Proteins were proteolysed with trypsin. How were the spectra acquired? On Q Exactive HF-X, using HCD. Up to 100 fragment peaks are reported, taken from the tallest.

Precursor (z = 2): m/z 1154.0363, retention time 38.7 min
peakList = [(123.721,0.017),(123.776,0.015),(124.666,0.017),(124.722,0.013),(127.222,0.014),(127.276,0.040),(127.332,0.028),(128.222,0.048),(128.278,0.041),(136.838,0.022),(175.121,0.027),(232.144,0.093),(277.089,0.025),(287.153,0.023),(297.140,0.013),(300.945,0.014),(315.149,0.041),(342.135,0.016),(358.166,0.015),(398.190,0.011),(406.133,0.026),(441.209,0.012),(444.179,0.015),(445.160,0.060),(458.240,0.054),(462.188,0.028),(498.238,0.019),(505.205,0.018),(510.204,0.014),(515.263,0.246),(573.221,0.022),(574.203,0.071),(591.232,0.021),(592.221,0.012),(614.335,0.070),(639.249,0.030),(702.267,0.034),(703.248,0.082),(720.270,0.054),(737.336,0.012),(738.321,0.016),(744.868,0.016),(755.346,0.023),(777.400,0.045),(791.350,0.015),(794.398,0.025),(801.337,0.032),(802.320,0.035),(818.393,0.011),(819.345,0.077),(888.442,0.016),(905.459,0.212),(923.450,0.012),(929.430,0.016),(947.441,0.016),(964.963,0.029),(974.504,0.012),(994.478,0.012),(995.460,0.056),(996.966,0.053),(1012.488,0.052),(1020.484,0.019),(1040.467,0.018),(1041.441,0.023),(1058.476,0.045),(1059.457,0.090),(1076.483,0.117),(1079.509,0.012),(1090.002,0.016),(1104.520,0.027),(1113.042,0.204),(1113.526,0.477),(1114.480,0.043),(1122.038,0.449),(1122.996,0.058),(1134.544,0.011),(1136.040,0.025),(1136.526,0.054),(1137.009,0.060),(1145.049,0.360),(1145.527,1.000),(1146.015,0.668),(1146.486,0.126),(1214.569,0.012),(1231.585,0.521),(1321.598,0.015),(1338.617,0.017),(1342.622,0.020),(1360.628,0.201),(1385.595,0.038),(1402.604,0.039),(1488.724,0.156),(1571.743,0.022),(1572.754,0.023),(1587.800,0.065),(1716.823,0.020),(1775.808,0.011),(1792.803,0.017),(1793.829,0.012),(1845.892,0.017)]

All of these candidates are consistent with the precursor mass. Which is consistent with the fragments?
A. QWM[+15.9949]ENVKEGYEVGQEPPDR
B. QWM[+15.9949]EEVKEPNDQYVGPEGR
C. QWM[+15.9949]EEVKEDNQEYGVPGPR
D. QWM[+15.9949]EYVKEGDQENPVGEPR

Answer: B
Matched b and y ions stand at 10 for A, 28 for B, 19 for C and 10 for D.

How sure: 0.99
Ion assignments: 175.121 is y1 | 232.144 is y2 | 277.089 is internal M[+15.9949]E | 287.153 is a2 | 297.140 is b2-H2O | 315.149 is b2 | 358.166 is internal EEV | 398.190 is b3-CH4SO | 406.133 is internal M[+15.9949]EE | 441.209 is y4-NH3 | 444.179 is b3-H2O | 445.160 is b3-NH3 | 458.240 is y4 | 462.188 is b3 | 498.238 is y5-NH3 | 505.205 is internal M[+15.9949]EEV | 515.263 is y5 | 573.221 is b4-H2O | 574.203 is b4-NH3 | 591.232 is b4 | 614.335 is y6 | 702.267 is b5-H2O | 703.248 is b5-NH3 | 720.270 is b5 | 744.868 is y13 2+ | 755.346 is b6-CH4SO | 777.400 is y7 | 791.350 is a6 | 794.398 is y14 2+ | 801.337 is b6-H2O | 802.320 is b6-NH3 | 819.345 is b6 | 888.442 is y8-NH3 | 905.459 is y8 | 923.450 is y16 2+ | 929.430 is b7-H2O | 947.441 is b7 | 964.963 is y17-CH4SO 2+ | 996.966 is y17 2+ | 1012.488 is b8-CH4SO | 1020.484 is y9 | 1058.476 is b8-H2O | 1059.457 is b8-NH3 | 1076.483 is b8 | 1090.002 is y18 2+ | 1122.038 is p-CH4SO 2+ | 1134.544 is y10 | 1145.527 is p-NH3 2+ | 1214.569 is y11-NH3 | 1231.585 is y11 | 1338.617 is b11-CH4SO | 1342.622 is y12-H2O | 1360.628 is y12 | 1385.595 is b11-NH3 | 1402.604 is b11 | 1488.724 is y13 | 1587.800 is y14 | 1716.823 is y15 | 1792.803 is b14 | 1845.892 is y16